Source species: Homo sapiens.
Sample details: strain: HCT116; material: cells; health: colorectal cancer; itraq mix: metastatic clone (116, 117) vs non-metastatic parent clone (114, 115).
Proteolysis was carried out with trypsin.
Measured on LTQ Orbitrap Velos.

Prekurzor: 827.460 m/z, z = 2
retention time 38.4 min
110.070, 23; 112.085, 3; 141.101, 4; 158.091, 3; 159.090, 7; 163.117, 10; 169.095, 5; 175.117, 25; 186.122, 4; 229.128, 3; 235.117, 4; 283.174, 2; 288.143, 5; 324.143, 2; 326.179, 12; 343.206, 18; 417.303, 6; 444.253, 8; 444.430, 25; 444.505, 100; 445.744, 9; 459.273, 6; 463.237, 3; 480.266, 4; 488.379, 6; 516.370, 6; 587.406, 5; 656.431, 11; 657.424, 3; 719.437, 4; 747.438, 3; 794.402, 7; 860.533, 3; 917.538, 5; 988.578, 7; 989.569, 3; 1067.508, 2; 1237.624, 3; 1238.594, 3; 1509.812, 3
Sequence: [+144.1021]-K[+144.1021]VAC[+57.0215]IGAWHPAR
Confidence: firm, 99%
Monoisotopic mass: 1652.9177 Da | Share of listed intensity explained: 50% | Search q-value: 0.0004 | Measured neutral mass: 1652.905 Da
What each peak is: {"imm(H)": 110.070, "imm(R-NH3)": 112.085, "internal PA-CO": 141.101, "y1-NH3": 158.091, "imm(W)": 159.090, "internal PA": 169.095, "y1": 175.117, "y2-NH3": 229.128, "internal HP": 235.117, "internal WH": 324.143, "y3-NH3": 326.179, "y3": 343.206, "b1": 417.303, "b6++": 459.273, "y4-NH3": 463.237, "y4": 480.266, "a2": 488.379, "b2": 516.370, "b3": 587.406, "a4": 719.437, "b4": 747.438, "y7": 794.402, "b5": 860.533, "b6": 917.538, "b7": 988.578, "b7 13C": 989.569, "y9": 1067.508, "y11": 1237.624}